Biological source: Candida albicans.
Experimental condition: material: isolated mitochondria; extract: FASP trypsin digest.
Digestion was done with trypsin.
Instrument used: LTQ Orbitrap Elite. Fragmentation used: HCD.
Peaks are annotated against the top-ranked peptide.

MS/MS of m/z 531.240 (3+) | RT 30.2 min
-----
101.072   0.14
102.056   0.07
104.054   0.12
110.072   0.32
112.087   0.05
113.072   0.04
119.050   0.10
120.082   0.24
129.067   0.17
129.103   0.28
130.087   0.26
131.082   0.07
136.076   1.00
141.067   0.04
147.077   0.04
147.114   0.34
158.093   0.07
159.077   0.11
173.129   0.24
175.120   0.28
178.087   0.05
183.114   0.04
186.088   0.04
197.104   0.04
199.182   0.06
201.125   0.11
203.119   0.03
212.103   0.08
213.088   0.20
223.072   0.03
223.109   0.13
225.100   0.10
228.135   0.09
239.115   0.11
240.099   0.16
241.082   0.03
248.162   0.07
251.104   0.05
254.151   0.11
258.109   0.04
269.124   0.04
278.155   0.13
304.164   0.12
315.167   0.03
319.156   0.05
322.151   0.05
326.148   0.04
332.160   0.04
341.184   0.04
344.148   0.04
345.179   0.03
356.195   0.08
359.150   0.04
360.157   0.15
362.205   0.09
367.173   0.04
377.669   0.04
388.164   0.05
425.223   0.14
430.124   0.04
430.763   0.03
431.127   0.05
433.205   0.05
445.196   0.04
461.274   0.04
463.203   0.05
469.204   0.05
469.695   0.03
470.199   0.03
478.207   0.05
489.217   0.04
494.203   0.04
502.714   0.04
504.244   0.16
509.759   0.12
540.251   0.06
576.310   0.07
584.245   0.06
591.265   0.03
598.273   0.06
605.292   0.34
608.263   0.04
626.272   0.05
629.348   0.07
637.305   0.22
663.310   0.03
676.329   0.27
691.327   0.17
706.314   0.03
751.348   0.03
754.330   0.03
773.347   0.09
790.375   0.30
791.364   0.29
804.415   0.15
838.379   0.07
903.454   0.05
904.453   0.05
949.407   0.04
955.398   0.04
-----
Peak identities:
101.07: imm Q
104.05: imm M
110.07: imm H
120.08: imm F
129.10: y1-H2O+
130.09: y1-NH3+
136.08: imm Y
147.11: y1+
223.11: a2+
251.10: b2+
278.16: y2+
319.16: y5++
326.15: int(SHT)
360.16: int(PDF)
367.17: y6-H2O++
377.67: b6++
388.16: b3+
425.22: y3+
463.20: int(SHTH)
469.20: b8-H2O++
469.70: b8-NH3++
470.20: b8-NH3++ iso1
478.21: b8++
540.25: y4+
584.25: b10++
598.27: a5+
608.26: b5-H2O+
626.27: b5+
637.31: y5+
706.31: y12-NH3++
751.35: y6+
754.33: b6+
838.38: y7+
949.41: y8-NH3+
955.40: b8+
Interpretation: YSHTHQSNPDFMK
Certainty: firm, 99%
Mods: none
Formula: C69H98N20O22S
Protein: Acetolactate synthase (ILV2, A0A1D8PJF9)
Residues: 591-603
Species: Candida albicans
Measured neutral mass: 1590.698 Da
Looks chimeric with: ASLNATAEER [z=2] - b2+ 159.08, y1+ 175.12, y2+ 304.16, y3+ 433.21, y4+ 504.24, y5+ 605.29, y6+ 676.33, y7+ 790.38, y8+ 903.45